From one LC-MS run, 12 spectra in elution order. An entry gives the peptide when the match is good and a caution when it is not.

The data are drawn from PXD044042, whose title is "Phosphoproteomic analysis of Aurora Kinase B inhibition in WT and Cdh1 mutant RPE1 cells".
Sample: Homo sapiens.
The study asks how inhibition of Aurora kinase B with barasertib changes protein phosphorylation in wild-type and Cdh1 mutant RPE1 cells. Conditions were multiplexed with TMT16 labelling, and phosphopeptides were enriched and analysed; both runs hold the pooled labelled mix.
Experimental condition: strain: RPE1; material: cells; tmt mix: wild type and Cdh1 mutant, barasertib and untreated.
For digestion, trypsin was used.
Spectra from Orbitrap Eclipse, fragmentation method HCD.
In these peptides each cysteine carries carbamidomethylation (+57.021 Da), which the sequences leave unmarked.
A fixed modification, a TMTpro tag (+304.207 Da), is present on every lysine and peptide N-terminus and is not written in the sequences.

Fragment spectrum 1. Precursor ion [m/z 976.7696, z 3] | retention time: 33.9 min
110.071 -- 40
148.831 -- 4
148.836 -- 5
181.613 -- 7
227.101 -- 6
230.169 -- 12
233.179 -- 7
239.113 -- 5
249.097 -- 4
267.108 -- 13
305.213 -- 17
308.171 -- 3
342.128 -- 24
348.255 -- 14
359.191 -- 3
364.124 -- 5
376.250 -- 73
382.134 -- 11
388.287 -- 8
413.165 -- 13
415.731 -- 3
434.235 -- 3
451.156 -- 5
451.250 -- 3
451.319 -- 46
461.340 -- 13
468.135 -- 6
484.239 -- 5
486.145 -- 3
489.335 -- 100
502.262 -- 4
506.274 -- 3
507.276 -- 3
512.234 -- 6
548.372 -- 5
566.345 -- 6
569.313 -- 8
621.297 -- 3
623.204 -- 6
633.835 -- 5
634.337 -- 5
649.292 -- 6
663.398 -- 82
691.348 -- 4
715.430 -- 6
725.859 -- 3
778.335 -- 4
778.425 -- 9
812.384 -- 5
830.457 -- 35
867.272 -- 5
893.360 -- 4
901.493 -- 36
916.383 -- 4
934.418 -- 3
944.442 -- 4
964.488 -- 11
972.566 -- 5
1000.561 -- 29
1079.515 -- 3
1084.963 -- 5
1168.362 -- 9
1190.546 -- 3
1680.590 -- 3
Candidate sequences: {"AIPEDAVHEDS[Phospho]GDEDGEDPDK": "99%"}
Formula: C106[13C]14H185N26[15N]4O52P; Theoretical neutral mass: 2927.2843 Da; Residues whose order the peaks leave open: P3-E4, S11-E14, G16-E17
Assigned peaks:
  489.34 b(2)
  663.40 y(3)
  376.25 b(1)
  451.32 y(1)
  110.07 Imm-H
  901.49 b(6)
  830.46 b(5)
  1000.56 b(7)
  342.13 internal-PED
  305.21 cleaved tag
  348.26 a(1)
  461.34 a(2)
  413.17 internal-PEDA
  267.11 internal-HE
  964.49 y(6)
  382.13 internal-HED
  778.43 y(4)
  569.31 b(8)^2+
  566.35 y(2)
  715.43 b(4)
  512.23 internal-PEDAV
  649.29 internal-PEDAVH
  227.10 internal-PE
  239.11 internal-HE-CO
  634.34 b(9)^2+ 13C
  972.57 a(7)
  364.12 internal-HED-H2O
  633.84 b(9)^2+
  916.38 b(14)-H2O^2+
  691.35 b(10)^2+
  249.10 internal-HE-H2O
  1079.52 y(7)
  308.17 internal-AVH
  725.86 b(11)-H3PO4^2+
  1190.55 y(8)-H2O

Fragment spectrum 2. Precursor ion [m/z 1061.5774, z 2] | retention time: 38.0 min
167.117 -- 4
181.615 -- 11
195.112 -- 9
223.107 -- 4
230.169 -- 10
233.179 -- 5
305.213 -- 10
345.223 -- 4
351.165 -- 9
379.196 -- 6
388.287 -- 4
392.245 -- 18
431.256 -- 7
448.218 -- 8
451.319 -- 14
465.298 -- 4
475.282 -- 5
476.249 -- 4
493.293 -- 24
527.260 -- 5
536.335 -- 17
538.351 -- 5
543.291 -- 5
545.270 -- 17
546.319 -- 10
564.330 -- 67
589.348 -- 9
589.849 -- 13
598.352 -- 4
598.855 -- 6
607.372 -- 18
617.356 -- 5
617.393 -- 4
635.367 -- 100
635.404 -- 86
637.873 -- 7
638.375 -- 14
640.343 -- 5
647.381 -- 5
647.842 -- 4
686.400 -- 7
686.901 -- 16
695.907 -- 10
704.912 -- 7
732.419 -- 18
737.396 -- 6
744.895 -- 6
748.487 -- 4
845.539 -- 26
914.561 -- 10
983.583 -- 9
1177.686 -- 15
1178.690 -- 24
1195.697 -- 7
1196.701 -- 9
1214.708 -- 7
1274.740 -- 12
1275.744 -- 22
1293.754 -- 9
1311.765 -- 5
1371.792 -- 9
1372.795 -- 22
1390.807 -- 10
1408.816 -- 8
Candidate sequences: {"STAAPPPPSS[Phospho]PLPSK": "95%", "STAAPPPPS[Phospho]SPLPSK": "5%"}
Formula: C80[13C]14H155N18[15N]4O30P; Theoretical neutral mass: 2121.1368 Da; Residues whose order the peaks leave open: P6-S10
Assigned peaks for the first candidate:
  635.37 b(4)
  635.40 y(3)
  564.33 b(3)
  845.54 y(5)
  493.29 b(2)
  607.37 a(4)
  392.25 b(1)
  732.42 b(5)
  536.34 a(3)
  451.32 y(1)
  546.32 b(3)-H2O
  914.56 y(6)-H3PO4
  305.21 cleaved tag
  1196.70 y(9)-H3PO4 13C
  195.11 internal-PP
  1195.70 y(9)-H3PO4
  379.20 internal-PPPS
  598.86 y(9)-H3PO4^2+ 13C
  617.36 b(4)-H2O
  475.28 b(2)-H2O
  538.35 y(2)
  476.25 internal-PPPPS
  748.49 y(4)
  167.12 internal-PP-CO
  465.30 a(2)
  598.35 y(9)-H3PO4^2+
  617.39 y(3)-H2O

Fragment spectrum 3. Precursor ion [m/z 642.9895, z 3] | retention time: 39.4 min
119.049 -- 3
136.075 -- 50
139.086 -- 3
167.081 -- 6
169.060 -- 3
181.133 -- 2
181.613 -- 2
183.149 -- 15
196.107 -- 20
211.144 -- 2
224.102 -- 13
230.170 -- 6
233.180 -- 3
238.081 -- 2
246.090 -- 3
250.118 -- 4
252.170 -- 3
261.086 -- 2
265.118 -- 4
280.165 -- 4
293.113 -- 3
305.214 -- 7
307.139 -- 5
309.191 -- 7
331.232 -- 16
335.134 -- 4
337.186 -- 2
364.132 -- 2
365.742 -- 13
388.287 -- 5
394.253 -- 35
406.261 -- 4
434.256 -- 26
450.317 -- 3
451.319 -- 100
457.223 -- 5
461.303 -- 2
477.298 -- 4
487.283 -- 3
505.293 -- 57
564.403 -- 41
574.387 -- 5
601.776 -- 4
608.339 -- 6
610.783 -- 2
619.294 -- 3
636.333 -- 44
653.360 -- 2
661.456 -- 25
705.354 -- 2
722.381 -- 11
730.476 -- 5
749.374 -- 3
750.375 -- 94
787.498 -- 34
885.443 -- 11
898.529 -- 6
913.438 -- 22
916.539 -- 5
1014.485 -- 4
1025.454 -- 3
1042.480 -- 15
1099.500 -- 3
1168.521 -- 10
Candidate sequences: {"EAMNYEGS[Phospho]PIK": "99%"}
Formula: C69[13C]14H134N15[15N]4O28PS; Theoretical neutral mass: 1925.9455 Da; Residues whose order the peaks leave open: none
Assigned peaks:
  451.32 y(1)
  750.38 b(4)
  505.29 b(2)
  136.08 Imm-Y
  636.33 b(3)
  564.40 y(2)
  394.25 y(5)-H3PO4^2+
  787.50 y(5)-H3PO4
  434.26 b(1)
  661.46 y(3)
  913.44 b(5)
  331.23 y(3)^2+
  1042.48 b(6)
  183.15 internal-PI-CO
  365.74 y(4)-H3PO4^2+
  722.38 a(4)
  885.44 a(5)
  1168.52 b(8)-H3PO4
  305.21 cleaved tag
  608.34 a(3)
  730.48 y(4)-H3PO4
  916.54 y(6)-H3PO4
  477.30 a(2)
  406.26 a(1)
  1014.49 a(6)
  265.12 internal-YE-CO
  293.11 internal-YE
  246.09 internal-MN
  1025.45 b(6)-NH3
  487.28 b(2)-H2O
  1099.50 b(7)
  211.14 internal-PI

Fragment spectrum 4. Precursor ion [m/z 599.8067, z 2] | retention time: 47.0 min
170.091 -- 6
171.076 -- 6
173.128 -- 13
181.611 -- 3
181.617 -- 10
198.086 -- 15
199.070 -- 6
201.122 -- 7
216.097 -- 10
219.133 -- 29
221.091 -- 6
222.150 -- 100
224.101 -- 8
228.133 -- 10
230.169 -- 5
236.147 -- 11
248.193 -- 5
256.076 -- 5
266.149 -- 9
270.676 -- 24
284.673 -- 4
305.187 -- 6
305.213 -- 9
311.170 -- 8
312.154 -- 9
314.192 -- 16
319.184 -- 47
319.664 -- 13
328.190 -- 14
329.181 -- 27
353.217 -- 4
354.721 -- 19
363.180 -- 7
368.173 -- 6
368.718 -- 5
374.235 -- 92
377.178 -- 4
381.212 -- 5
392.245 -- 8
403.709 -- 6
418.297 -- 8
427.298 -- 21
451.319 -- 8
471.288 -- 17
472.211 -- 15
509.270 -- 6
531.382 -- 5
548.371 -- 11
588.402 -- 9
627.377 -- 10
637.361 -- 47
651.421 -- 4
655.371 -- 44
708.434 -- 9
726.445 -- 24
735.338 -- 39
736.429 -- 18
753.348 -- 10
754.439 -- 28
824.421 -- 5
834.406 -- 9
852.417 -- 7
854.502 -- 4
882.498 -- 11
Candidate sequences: {"S[Phospho]PPSVQSL": "99%"}
Formula: C43[13C]7H85N10[15N]2O19P; Theoretical neutral mass: 1197.5967 Da; Residues whose order the peaks leave open: P2-S4, S7-L8
Assigned peaks:
  655.37 b(4)-H3PO4
  735.34 b(4)-H2O
  219.13 y(2)
  754.44 b(5)-H3PO4
  329.18 y(3)-H2O
  471.29 b(2)-H3PO4
  472.21 b(1)
  882.50 b(6)-H3PO4
  753.35 b(4)
  305.21 cleaved tag
  834.41 b(5)-H2O
  201.12 y(2)-H2O
  852.42 b(5)
  509.27 internal-PPSVQ
  381.21 internal-PPSV
  824.42 a(5)

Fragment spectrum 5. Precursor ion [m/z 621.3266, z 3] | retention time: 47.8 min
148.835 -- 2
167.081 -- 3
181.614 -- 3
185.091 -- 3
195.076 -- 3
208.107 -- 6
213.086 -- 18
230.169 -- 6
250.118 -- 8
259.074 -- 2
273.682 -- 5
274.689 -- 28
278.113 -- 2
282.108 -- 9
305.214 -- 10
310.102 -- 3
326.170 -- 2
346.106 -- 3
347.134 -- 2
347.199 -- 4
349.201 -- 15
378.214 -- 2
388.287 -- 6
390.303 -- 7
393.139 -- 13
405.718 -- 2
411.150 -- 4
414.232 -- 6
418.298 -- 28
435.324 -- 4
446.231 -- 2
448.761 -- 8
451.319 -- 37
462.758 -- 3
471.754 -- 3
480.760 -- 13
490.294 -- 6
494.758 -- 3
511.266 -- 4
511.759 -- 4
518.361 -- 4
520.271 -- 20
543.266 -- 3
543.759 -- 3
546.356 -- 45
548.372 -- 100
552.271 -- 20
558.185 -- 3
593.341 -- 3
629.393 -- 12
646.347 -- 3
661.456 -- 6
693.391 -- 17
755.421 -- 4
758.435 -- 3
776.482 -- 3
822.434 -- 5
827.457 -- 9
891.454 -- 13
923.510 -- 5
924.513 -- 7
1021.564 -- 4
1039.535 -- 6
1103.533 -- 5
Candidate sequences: {"LQM[Oxidation]ES[Phospho]PDLPK": "99%"}
Formula: C66[13C]14H135N14[15N]4O27PS; Theoretical neutral mass: 1860.9553 Da; Residues whose order the peaks leave open: S5-P6
Assigned peaks:
  548.37 y(2)
  546.36 b(2)
  451.32 y(1)
  418.30 b(1)
  274.69 y(2)^2+
  213.09 internal-PD
  693.39 b(3)
  891.45 b(5)-H3PO4
  629.39 b(3)-CH4SO
  305.21 cleaved tag
  390.30 a(1)
  661.46 y(3)
  822.43 b(4)
  1103.53 b(7)-H3PO4
  511.76 y(6)-H2O^2+
  518.36 a(2)
  185.09 internal-PD-CO
  758.44 b(4)-CH4SO
  776.48 y(4)
  326.17 internal-PDL

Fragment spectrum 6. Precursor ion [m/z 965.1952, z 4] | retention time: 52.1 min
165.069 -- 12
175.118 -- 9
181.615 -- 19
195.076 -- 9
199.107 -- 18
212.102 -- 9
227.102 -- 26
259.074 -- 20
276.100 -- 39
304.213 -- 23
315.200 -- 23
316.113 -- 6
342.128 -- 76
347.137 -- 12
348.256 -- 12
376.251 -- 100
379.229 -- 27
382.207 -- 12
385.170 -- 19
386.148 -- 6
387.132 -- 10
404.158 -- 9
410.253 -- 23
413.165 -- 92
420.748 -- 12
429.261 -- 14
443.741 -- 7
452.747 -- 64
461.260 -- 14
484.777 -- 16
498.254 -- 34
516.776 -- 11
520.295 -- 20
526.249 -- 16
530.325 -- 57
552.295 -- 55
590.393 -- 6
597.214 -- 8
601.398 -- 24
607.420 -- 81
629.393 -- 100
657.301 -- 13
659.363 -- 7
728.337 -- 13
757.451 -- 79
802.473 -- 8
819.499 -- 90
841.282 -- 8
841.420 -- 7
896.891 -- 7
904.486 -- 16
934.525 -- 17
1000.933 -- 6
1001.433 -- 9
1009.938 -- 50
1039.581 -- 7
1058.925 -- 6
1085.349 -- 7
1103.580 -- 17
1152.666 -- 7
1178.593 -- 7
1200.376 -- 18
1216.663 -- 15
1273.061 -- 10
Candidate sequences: {"APGVQM[Oxidation]QAIPEDAIPEES[Phospho]GDEDEDDPDKR": "99%"}
Formula: C145[13C]14H252N37[15N]4O65PS; Theoretical neutral mass: 3856.7483 Da; Residues whose order the peaks leave open: P2-G3, Q7-A8, P10-I14, P15-D22, E23-D24, P26-D27
Assigned peaks:
  376.25 b(1)
  629.39 b(4)
  413.17 internal-PEDA
  819.50 y(4)
  607.42 y(2)
  757.45 b(5)
  342.13 internal-PED
  530.33 b(3)
  1009.94 y(15)-H3PO4^2+
  276.10 internal-QM[Oxidation]
  227.10 internal-PE
  601.40 a(4)
  304.21 y(2)^2+
  410.25 y(4)^2+
  199.11 internal-PE-CO
  1103.58 b(8)
  934.53 y(5)
  526.25 internal-PEDAI
  904.49 b(6)
  1216.66 b(9)
  657.30 internal-PGVQM[Oxidation]Q
  348.26 a(1)
  382.21 internal-PGVQ
  347.14 internal-M[Oxidation]QA
  404.16 internal-QM[Oxidation]Q
  175.12 y(1)
  802.47 y(4)-NH3
  1178.59 y(7)
  1152.67 b(9)-CH4SO
  896.89 y(13)-H3PO4^2+
  1039.58 b(8)-CH4SO
  590.39 y(2)-NH3
  1058.93 y(15)^2+
  316.11 internal-EDA

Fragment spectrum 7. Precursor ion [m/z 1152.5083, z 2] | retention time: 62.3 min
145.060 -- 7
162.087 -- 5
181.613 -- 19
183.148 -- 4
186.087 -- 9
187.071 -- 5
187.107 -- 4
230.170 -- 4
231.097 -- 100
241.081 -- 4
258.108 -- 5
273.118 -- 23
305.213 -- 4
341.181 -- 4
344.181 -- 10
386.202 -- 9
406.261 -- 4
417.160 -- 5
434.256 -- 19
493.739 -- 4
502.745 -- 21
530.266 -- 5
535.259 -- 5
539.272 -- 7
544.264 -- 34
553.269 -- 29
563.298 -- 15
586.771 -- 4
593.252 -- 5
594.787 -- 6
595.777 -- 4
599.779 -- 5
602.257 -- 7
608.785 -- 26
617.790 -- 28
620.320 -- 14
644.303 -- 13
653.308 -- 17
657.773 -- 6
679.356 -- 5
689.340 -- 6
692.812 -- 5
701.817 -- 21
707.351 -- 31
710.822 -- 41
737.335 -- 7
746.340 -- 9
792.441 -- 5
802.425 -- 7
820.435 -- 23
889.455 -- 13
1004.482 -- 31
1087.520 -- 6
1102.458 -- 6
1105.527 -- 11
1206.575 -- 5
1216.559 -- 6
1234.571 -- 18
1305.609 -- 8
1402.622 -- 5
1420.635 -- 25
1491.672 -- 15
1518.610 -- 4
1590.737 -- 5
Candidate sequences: {"EEGSLS[Phospho]DTEADAVSGQLPD": "99%"}
Formula: C85[13C]7H148N21[15N]2O43P; Theoretical neutral mass: 2303.0015 Da; Residues whose order the peaks leave open: S6-D7, T8-D11, A12-Q16, P18-D19
Assigned peaks:
  231.10 y(2)
  1004.48 b(7)-H3PO4
  707.35 b(4)
  1420.64 b(11)-H3PO4
  273.12 internal-SGQ
  820.44 b(5)
  434.26 b(1)
  1234.57 b(9)-H3PO4
  1491.67 b(12)-H3PO4
  563.30 b(2)
  620.32 b(3)
  889.46 b(6)-H3PO4
  1105.53 b(8)-H3PO4
  344.18 y(3)
  386.20 internal-SGQL
  186.09 internal-GQ
  1305.61 b(10)-H3PO4
  145.06 internal-GS
  802.43 b(5)-H2O
  1102.46 b(7)
  689.34 b(4)-H2O
  679.36 a(4)
  1590.74 b(13)-H3PO4
  258.11 internal-ADA
  187.07 internal-EG
  417.16 internal-DTEA
  792.44 a(5)
  187.11 internal-VS
  305.21 cleaved tag
  406.26 a(1)
  1518.61 b(11)

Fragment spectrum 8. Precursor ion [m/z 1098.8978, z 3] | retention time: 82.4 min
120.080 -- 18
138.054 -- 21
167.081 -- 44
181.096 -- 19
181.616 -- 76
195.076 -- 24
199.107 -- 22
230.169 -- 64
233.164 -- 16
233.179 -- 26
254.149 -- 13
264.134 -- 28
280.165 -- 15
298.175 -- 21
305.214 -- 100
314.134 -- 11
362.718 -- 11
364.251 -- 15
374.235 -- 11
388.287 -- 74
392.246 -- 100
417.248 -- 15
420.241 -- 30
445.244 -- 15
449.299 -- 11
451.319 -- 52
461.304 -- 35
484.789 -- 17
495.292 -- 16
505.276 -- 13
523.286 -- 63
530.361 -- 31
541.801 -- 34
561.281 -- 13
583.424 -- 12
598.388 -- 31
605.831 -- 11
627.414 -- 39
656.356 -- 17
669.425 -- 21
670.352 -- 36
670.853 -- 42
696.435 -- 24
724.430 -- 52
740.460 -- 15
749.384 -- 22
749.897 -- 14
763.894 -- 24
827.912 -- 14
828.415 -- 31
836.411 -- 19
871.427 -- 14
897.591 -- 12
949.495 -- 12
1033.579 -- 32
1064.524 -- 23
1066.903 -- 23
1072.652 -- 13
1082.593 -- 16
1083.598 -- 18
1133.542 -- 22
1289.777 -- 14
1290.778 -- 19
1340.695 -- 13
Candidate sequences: {"DKDDQEWESPS[Phospho]PPKPTVFIS": "75%", "DKDDQEWES[Phospho]PSPPKPTVFIS": "5%"}
Assigned peaks for the first candidate:
  305.21 cleaved tag
  392.25 a(1)
  670.85 b(6)^2+ 13C
  670.35 b(6)^2+
  541.80 b(4)^2+
  420.24 b(1)
  1290.78 y(9) 13C
  120.08 Imm-F
  1083.60 b(4) 13C
  1082.59 b(4)
  827.91 b(8)^2+
  1289.78 y(9)
  871.43 b(9)^2+
  605.83 b(5)^2+

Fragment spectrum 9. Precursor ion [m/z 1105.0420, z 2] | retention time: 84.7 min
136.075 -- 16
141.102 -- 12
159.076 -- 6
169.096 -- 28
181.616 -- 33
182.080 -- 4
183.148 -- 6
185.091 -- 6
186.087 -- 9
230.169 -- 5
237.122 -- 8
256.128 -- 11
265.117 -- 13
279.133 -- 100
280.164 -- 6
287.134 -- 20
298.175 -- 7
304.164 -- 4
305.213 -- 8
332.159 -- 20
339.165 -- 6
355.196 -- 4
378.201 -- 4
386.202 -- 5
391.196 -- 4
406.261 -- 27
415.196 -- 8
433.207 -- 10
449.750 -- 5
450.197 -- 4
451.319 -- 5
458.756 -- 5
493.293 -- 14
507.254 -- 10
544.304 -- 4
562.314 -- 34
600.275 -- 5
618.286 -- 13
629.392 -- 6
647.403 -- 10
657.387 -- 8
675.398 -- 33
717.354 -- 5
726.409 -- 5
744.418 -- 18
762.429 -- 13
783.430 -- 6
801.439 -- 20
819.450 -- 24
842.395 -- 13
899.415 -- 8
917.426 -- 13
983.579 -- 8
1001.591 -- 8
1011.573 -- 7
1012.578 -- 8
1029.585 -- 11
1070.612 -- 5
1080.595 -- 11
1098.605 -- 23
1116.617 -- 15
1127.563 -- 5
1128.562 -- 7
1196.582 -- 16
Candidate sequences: {"TSS[Phospho]ISGPLSPAYTGQVPY": "95%"}
Formula: C90[13C]7H151N20[15N]2O34P; Theoretical neutral mass: 2208.0676 Da; Residues whose order the peaks leave open: S3-G6, P7-L8, S9-Q15
Assigned peaks:
  279.13 y(2)
  562.31 b(3)-H3PO4
  675.40 b(4)-H3PO4
  169.10 internal-PA
  406.26 b(1)
  819.45 b(6)-H3PO4
  287.13 internal-TGQ
  332.16 internal-PAY
  136.08 Imm-Y
  1196.58 b(9)-H2O
  1116.62 b(9)-H3PO4
  493.29 b(2)
  917.43 b(6)
  618.29 internal-PAYTGQ
  265.12 internal-YT
  842.40 b(5)-H2O
  762.43 b(5)-H3PO4
  141.10 internal-PA-CO
  256.13 internal-SPA
  1029.59 b(8)-H3PO4
  433.21 internal-PAYT
  186.09 internal-GQ
  237.12 internal-YT-CO
  899.42 b(6)-H2O
  305.21 cleaved tag
  298.18 internal-PLS
  1128.56 b(8) 13C
  159.08 internal-TG
  280.16 internal-PLS-H2O
  185.09 internal-SP
  386.20 internal-TGQV
  1127.56 b(8)
  450.20 internal-YTGQ
  355.20 internal-ISGP
  378.20 y(3)
  182.08 y(1)

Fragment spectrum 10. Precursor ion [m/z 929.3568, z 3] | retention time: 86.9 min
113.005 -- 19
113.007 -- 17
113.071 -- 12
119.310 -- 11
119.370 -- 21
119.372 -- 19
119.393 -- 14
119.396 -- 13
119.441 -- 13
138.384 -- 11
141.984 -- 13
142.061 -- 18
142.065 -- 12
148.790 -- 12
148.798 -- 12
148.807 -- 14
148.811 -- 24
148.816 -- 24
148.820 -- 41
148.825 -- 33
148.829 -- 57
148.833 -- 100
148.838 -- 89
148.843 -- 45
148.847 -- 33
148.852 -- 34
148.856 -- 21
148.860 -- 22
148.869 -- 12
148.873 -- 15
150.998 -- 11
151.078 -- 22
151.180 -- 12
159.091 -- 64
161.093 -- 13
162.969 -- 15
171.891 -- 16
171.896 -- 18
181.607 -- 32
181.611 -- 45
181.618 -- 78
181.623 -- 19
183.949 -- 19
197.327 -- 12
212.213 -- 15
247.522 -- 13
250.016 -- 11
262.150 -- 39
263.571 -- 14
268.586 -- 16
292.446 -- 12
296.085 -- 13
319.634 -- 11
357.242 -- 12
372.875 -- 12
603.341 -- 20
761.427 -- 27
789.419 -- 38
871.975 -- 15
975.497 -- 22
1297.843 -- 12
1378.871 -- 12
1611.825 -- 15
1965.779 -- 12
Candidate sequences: no peptide assigned

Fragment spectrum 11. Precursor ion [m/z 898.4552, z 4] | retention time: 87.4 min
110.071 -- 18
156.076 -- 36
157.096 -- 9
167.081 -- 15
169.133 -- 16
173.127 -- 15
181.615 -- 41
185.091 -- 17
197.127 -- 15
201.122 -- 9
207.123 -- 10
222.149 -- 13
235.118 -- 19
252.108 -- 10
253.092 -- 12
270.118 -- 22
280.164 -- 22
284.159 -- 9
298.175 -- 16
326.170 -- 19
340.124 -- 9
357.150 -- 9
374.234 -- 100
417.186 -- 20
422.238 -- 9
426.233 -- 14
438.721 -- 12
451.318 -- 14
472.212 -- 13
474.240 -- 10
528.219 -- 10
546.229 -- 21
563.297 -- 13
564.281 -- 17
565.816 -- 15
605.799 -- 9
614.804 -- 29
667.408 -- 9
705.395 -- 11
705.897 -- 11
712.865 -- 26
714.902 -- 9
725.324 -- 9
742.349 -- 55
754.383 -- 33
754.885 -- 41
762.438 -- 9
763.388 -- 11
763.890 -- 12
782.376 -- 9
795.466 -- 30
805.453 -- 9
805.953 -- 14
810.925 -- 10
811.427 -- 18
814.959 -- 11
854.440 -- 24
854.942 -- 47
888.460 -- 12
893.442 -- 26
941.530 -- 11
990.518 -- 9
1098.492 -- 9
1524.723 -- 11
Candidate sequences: {"S[Phospho]PPVQPHTPVTISLGTAPSLQNNQPVEFNH": "90%"}
Formula: C150[13C]7H246N41[15N]2O51P; Theoretical neutral mass: 3589.7891 Da; Residues whose order the peaks leave open: P2-Q5, P6-H7, P9-V10, I12-Q21, N22-Q24, P25-V26
Assigned peaks:
  742.35 y(6)
  854.94 b(13)-H2O^2+ 13C
  754.89 b(11)-H2O^2+ 13C
  156.08 y(1)
  754.38 b(11)-H2O^2+
  795.47 b(5)-H3PO4
  614.80 b(8)^2+
  893.44 b(5)
  712.87 b(10)^2+
  854.44 b(13)-H2O^2+
  270.12 y(2)
  280.16 internal-TPV-H2O
  546.23 y(4)
  417.19 y(3)
  235.12 internal-PH
  326.17 internal-PVE
  110.07 Imm-H
  811.43 b(12)-H2O^2+ 13C
  185.09 internal-PS
  564.28 b(7)^2+
  169.13 internal-PV-CO
  298.18 internal-TPV
  173.13 internal-VT-CO
  565.82 b(8)-H3PO4^2+
  197.13 internal-PV
  167.08 internal-PS-H2O
  426.23 internal-PSLQ
  472.21 b(1)
  763.89 b(11)^2+ 13C
  253.09 y(2)-NH3
  763.39 b(11)^2+
  207.12 internal-PH-CO
  810.93 b(12)-H2O^2+
  528.22 y(4)-H2O
  252.11 y(2)-H2O
  605.80 b(8)-H2O^2+
  725.32 y(6)-NH3
  157.10 internal-PS-CO
  201.12 internal-VT
  667.41 b(4)-H3PO4
  422.24 internal-PPVQ
  1098.49 y(9)
  357.15 internal-QNN

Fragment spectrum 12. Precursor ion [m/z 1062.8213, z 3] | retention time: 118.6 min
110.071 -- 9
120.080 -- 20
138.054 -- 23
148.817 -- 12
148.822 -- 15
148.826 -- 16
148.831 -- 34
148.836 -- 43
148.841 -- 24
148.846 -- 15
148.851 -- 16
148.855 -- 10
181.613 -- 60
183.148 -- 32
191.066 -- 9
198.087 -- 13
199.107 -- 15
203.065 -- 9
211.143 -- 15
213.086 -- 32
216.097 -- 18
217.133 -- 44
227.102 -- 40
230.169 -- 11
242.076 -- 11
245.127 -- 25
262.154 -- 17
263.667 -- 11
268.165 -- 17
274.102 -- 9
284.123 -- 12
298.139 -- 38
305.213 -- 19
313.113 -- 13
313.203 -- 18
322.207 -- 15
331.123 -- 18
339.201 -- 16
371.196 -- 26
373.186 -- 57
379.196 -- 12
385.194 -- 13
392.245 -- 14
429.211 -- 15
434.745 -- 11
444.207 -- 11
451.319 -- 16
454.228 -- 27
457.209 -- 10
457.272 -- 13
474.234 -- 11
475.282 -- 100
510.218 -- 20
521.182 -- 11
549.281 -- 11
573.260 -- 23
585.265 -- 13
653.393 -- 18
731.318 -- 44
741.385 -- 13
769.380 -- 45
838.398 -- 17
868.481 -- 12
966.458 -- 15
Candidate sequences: {"ST[Phospho]PVSQLGSADFPEAPDPFQPLGADSGD": "60%"}
Assigned peaks:
  475.28 b(2)-H3PO4
  373.19 internal-PFQ
  769.38 b(4)
  731.32 y(8)
  298.14 internal-PEA
  454.23 internal-PLGAD
  573.26 b(2)
  510.22 internal-PEAPD
  120.08 Imm-F
  305.21 cleaved tag
  331.12 internal-GSAD
  216.10 internal-GSA
  838.40 b(5)-H2O
  268.17 internal-PLG
  339.20 internal-QPL
  966.46 b(6)-H2O
  392.25 b(1)
  585.27 internal-PDPFQ
  741.39 a(4)
  198.09 internal-GSA-H2O
  284.12 internal-APD
  521.18 y(6)
  457.21 internal-PDPF
  191.07 y(2)
  274.10 internal-SAD